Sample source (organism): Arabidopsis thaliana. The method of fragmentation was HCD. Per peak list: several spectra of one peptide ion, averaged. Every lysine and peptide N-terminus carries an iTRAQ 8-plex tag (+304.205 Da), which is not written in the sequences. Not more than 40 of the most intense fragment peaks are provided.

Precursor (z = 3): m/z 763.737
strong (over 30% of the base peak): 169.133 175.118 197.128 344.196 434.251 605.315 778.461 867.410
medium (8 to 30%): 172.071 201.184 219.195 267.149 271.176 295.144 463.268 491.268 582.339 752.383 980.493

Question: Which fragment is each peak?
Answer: 169.133 internal-PV-CO, 172.071 internal-GN, 175.118 y1, 197.128 internal-PV, 267.149 internal-FF-CO, 271.176 y2-NH3, 295.144 internal-FF, 344.196 internal-FPV, 434.251 b1, 463.268 y7(2+), 491.268 b2, 582.339 y4, 605.315 b3, 752.383 b4, 778.461 y6, 867.410 b5, 980.493 b6

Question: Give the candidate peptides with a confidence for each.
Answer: EGNFDLVGNNFPVFFIR
How sure: firm, 99%

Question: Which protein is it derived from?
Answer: Catalase-2 (CAT2, P25819), residues 130 to 146.

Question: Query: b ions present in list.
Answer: b1, b2, b3, b4, b5 and b6.